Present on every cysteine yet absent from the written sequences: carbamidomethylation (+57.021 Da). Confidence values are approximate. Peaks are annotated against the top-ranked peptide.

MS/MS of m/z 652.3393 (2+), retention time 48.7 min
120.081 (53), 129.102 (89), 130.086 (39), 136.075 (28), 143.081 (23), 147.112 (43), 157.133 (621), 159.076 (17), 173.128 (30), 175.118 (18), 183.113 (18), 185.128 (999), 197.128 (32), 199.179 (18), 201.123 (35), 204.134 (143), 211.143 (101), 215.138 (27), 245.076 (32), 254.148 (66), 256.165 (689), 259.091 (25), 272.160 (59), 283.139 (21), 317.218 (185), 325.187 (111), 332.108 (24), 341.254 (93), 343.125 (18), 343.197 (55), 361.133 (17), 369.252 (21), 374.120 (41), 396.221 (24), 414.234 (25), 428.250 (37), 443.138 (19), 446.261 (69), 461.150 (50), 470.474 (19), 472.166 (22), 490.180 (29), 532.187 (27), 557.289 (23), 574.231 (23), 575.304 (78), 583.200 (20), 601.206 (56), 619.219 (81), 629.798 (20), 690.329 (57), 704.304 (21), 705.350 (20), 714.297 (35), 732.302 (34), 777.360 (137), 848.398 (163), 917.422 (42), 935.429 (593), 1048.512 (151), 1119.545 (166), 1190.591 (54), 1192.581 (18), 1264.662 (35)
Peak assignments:
147.11: y1
204.13: y2
317.22: y3
446.26: y4
575.30: y5
690.33: y6
777.36: y7
848.40: y8
935.43: y9
1048.51: y10
1119.55: y11
1190.59: y12
185.13: b2
256.17: b3
369.25: b4
129.10: y1-H2O
130.09: y1-NH3
428.25: y4-H2O
557.29: y5-H2O
917.42: y9-H2O
157.13: a2
341.25: a4
143.08: AA internal
159.08: SA internal
173.13: IS-CO internal
183.11: IS-H2O internal
201.12: IS internal
245.08: DE internal
254.15: AIS-H2O internal
259.09: EE internal
272.16: AIS internal
332.11: SDE internal
343.20: AAIS internal
361.13: SASD internal
374.12: DEE internal
461.15: SDEE internal
Proposed peptide: IAAISASDEEIGK (0.99)
Modifications: none
Intensity explained: 84%
Neutral mass: 1302.664 Da

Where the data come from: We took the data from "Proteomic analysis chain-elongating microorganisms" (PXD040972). Cleavage enzyme: trypsin. The measurements used Q Exactive as the mass spectrometer and HCD for fragmentation.